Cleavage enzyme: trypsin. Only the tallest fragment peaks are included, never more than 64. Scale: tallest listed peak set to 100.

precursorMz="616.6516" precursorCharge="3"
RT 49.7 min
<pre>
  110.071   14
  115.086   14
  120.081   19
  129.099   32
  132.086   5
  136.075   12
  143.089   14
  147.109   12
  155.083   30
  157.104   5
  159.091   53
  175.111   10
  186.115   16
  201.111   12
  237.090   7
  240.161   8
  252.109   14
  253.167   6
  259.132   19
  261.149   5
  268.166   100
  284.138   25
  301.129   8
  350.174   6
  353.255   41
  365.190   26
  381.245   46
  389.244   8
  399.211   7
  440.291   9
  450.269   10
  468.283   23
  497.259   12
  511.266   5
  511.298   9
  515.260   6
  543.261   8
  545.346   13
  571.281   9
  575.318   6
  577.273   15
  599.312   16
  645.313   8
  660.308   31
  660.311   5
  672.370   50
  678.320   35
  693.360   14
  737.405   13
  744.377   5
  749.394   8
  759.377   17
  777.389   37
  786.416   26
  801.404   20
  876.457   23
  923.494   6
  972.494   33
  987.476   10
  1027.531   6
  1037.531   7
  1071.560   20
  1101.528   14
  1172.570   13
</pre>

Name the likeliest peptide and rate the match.
HNLPDTVVWNPWIEK (firm, 99%)

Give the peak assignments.
575.318	y4
672.370	y5
786.416	y6
972.494	y7
1071.560	y8
252.109	b2
365.190	b3
577.273	b5
678.320	b6
777.389	b7
876.457	b8
259.132	y2-NH3
186.115	y3-H2O++
660.311	b6-H2O
759.377	b7-H2O
749.394	a7
511.266	int. NPWI
110.071	imm. H
159.091	imm. W

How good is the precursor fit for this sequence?
Theoretical m/z = 616.6528, thus error = -2.0 ppm.

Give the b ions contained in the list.
b2, b3, b5, b6, b7 and b8.